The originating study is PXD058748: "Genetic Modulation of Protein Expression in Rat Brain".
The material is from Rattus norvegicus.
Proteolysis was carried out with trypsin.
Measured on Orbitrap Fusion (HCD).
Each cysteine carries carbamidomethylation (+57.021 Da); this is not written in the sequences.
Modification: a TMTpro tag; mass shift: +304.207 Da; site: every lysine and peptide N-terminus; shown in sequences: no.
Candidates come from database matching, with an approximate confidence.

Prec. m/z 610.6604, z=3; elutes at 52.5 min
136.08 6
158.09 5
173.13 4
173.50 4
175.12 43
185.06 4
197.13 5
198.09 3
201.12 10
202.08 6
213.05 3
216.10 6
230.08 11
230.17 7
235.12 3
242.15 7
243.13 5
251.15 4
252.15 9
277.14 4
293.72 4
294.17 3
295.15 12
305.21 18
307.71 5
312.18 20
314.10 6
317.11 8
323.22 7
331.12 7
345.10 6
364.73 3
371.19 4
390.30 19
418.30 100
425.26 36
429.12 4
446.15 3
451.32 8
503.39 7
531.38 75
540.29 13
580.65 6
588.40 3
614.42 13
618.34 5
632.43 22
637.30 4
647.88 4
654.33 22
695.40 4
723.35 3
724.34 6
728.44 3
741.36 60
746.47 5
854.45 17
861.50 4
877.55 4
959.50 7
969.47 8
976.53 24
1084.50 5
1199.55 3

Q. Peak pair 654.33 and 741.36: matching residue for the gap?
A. Delta = 87.03; match: serine (S) (residue mass 87.03).

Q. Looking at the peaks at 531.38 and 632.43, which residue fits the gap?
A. With a residue mass of 101.05, threonine (T) matches the gap of 101.05.

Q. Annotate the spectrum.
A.
175.12,y1+ +R
312.18,y2+ +H
425.26,y3+ +I
540.29,y4+ +D
654.33,y5+ +N
741.36,y6+ +S
371.19,y6++
854.45,y7+ +L
969.47,y8+ +D
1084.50,y9+ +D
418.30,b1+ +L
531.38,b2+ +L
632.43,b3+ +T
746.47,b4+ +N
861.50,b5+ +D
976.53,b6+ +D
158.09,y1-NH3+
294.17,y2-H2O+
295.15,y2-NH3+
637.30,y5-NH3+
723.35,y6-H2O+
724.34,y6-NH3+
614.42,b3-H2O+
959.50,b6-NH3+
390.30,a1+
503.39,a2+
173.13,internal-LS-CO
198.09,internal-TN-H2O
201.12,internal-LS
202.08,internal-SN
216.10,internal-TN
230.08,internal-ND
251.15,internal-IH
317.11,internal-SND
331.12,internal-TND
345.10,internal-NDD
446.15,internal-TNDD
305.21,tag ion

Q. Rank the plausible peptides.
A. LLTNDDLSNDIHR
Confidence: 99%

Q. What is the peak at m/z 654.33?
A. m/z 654.33 is assigned as y5+, that is, the last 5 residues (NDIHR), charge 1+.

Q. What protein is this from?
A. 25-hydroxycholesterol 7-alpha-hydroxylase (Cyp7b1, Q63688), residues 33 to 45.

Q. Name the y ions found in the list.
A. y1, y2, y3, y4, y5, y6, y7, y8 and y9.

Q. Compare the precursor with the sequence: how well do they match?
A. m/z (calc) = 610.6607; error = -0.6 ppm.